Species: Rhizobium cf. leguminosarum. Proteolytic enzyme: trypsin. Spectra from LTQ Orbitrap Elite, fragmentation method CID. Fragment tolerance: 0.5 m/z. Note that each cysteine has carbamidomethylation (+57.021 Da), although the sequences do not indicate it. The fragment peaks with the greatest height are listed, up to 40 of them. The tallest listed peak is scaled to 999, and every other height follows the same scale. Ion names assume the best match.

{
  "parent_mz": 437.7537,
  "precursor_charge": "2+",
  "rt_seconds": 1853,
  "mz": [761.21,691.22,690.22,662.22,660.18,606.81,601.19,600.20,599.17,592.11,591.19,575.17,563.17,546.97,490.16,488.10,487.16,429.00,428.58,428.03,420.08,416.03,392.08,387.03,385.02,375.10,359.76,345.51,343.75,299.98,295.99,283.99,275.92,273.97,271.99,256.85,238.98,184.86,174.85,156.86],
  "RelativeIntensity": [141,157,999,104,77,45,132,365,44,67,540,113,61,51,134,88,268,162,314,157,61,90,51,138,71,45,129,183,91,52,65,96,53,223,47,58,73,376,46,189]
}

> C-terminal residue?
Arginine, symbol R.

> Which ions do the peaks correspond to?
174.85,y1
275.92,y2
375.10,y3
490.16,y4
591.19,y5
295.99,y5++
690.22,y6
345.51,y6++
761.21,y7
184.86,b2
283.99,b3
385.02,b4
599.17,b6
156.86,a2 or y1-H2O
428.58,precursor-H2O++
592.11,y5 isotope
691.22,y6 isotope

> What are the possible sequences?
1) IAVTDVTR	99%

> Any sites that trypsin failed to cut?
No site was missed.